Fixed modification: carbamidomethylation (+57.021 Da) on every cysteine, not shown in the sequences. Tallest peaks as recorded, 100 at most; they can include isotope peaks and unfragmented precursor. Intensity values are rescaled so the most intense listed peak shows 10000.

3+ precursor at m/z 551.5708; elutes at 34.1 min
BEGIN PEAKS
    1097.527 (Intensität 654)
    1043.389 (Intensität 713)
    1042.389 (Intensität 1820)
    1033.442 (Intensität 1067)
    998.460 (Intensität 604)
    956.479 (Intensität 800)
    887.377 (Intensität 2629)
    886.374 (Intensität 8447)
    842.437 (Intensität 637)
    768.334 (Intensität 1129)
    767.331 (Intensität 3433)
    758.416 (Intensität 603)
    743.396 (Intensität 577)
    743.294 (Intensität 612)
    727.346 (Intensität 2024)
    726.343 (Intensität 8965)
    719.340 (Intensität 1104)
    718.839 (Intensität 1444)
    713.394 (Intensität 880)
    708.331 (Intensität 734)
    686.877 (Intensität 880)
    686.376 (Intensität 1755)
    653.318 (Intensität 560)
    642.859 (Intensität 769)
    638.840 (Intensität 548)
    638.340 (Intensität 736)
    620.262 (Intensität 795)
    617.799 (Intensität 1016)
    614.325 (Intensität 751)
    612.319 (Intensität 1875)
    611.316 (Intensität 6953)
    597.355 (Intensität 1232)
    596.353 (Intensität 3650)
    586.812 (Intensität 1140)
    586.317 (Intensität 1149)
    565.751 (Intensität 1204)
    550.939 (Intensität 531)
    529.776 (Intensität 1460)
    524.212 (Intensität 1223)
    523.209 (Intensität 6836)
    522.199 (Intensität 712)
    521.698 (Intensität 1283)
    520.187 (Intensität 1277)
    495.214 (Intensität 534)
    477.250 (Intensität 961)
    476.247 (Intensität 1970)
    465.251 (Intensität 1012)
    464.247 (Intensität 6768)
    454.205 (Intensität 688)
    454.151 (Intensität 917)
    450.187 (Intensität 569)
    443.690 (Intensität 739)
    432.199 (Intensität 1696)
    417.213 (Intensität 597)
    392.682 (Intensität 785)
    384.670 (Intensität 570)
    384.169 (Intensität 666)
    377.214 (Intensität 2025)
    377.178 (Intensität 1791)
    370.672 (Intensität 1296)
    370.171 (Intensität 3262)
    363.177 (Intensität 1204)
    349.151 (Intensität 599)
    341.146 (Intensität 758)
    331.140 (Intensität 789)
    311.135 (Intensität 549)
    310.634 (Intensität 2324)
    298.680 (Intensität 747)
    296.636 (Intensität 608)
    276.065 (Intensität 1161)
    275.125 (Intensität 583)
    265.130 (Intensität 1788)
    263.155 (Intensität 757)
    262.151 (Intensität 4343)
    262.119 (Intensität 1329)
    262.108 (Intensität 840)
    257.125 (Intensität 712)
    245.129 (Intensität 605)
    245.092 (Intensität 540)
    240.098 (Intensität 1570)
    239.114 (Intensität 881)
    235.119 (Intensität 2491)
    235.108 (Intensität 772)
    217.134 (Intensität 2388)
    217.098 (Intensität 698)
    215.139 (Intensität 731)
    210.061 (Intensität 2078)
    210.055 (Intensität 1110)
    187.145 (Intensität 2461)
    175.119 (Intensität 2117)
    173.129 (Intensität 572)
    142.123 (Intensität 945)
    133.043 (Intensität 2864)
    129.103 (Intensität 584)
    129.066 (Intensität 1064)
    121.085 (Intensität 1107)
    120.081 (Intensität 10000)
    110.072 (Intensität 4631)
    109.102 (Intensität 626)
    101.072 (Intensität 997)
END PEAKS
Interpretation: PHQCPFCDFSTTR 99%
Formula: C70H101N21O22S2
Precursor mass error: +2.1 ppm
Backbone bonds with an ion: 10 of 12
Order not shown by the fragments: P1-H2
Peaks accounted for:
y1 175.119
y3 377.214
y4 464.247
y5 611.316
y6 726.343
y7 886.374
y7++ 443.690
y8 1033.442
y9++ 565.751
b2 235.119
b3 363.177
b4 523.209
b4++ 262.108
b5 620.262
b5++ 310.634
b6 767.331
b6++ 384.169
b8 1042.389
b8++ 521.698
y6-H2O 708.331
a4 495.214
internal FS-H2O 217.098
internal PF-CO 217.134
internal FS 235.108
internal PF 245.129
internal CD 276.065
internal PFCD 520.187
Q immonium 101.072
H immonium 110.072
F immonium 120.081
C(cam) immonium 133.043
F immonium isotope 121.085
b5++ isotope 311.135
b6++ isotope 384.670
y4 isotope 465.251
b8++ isotope 522.199
b4 isotope 524.212
y5 isotope 612.319
y6 isotope 727.346
b6 isotope 768.334
y7 isotope 887.377
b8 isotope 1043.389

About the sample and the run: The origin of the sample is Homo sapiens. Peptides were produced with trypsin as the protease. The spectra were recorded with HCD fragmentation.